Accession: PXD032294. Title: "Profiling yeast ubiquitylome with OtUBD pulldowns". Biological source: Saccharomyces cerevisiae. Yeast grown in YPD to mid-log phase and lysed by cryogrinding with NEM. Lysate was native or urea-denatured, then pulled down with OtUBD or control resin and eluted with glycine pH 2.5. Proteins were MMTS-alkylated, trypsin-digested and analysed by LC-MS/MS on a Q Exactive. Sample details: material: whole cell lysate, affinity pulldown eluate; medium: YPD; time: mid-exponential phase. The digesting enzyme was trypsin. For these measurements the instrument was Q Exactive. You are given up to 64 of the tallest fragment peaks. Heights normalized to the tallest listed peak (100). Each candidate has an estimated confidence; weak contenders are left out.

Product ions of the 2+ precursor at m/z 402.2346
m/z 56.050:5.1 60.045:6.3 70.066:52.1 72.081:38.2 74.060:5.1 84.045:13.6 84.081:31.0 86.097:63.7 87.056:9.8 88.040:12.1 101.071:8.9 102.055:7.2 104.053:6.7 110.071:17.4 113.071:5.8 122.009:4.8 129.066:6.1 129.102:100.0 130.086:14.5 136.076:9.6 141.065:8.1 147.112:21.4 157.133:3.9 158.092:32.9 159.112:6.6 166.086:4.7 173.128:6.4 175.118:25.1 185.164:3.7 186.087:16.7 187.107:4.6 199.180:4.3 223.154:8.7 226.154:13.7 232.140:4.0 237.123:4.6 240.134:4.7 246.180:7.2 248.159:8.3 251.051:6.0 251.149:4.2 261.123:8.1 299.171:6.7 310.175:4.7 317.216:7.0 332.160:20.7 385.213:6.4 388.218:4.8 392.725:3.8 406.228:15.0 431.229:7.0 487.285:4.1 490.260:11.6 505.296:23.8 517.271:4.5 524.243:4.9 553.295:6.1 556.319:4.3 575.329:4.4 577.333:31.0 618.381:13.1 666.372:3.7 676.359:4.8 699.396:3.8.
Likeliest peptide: NAIVGTTK
Confidence in the match: confident
PTMs: none; Elemental formula: C34H62N10O12; Calculated mass: 802.4549 Da; Precursor mass error: -0.3 ppm; Cleavages seen: 5 of 7; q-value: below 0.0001; Protein: PH domain-containing protein YHR131C (YHR131C, P38835); Species: Saccharomyces cerevisiae
Interpreted peaks: 72.081 immonium V, 74.060 immonium T, 84.081 immonium K-NH3, 86.097 immonium L/I, 87.056 a1, 129.102 y1-H2O, 130.086 y1-NH3, 147.112 y1, 158.092 a2, 186.087 b2, 248.159 y2, 299.171 b3, 388.218 y4-H2O, 406.228 y4, 487.285 y5-H2O, 505.296 y5, 618.381 y6